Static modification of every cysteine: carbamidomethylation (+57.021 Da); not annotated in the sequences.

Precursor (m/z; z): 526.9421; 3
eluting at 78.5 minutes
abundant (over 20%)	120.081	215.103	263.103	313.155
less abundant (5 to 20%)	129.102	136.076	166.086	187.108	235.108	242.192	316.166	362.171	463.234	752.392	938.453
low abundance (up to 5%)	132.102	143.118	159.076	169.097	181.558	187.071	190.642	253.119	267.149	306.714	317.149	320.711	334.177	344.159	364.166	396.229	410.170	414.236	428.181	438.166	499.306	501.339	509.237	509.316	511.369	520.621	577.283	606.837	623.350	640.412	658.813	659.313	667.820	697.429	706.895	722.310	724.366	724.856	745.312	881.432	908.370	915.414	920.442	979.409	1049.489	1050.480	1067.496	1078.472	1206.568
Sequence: YSERDAADAVKQIL, 90%
PTMs: none
Elemental formula: C68H111N19O24
Monoisotopic mass: 1577.8049 Da
Mass error: -0.3 ppm
Bonds covered: 7 of 13
Protein's organism: Homo sapiens
Measured neutral mass: 1577.804 Da
Order not fixed by the main ion series: Y1-A6, A7-D8
Assignments: Imm-Y = 136.076, b(10) = 1078.472, b(12)++ = 667.820, b(8) = 908.370, b(9) = 979.409, b(12)-NH3++ = 659.313, y(1) = 132.102, b(12)-H2O++ = 658.813, b(6) = 722.310, a(10) = 1050.480, b(11) = 1206.568, y(4) = 501.339, b(13)++ = 724.366
Another precursor seems to contribute: RKLLEGEETRLSF (3+, m/z 526.63): y(1) = 166.086, y(2) = 253.119, b(4) = 511.369, y(5) = 623.350, b(5) = 640.412, y(6) = 752.392, y(7) = 881.432, y(8) = 938.453, y(9) = 1067.496

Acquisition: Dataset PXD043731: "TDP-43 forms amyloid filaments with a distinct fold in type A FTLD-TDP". The analysed material came from Homo sapiens. Digested with chymotrypsin. Fragmentation by HCD; spectra measured on Orbitrap Eclipse.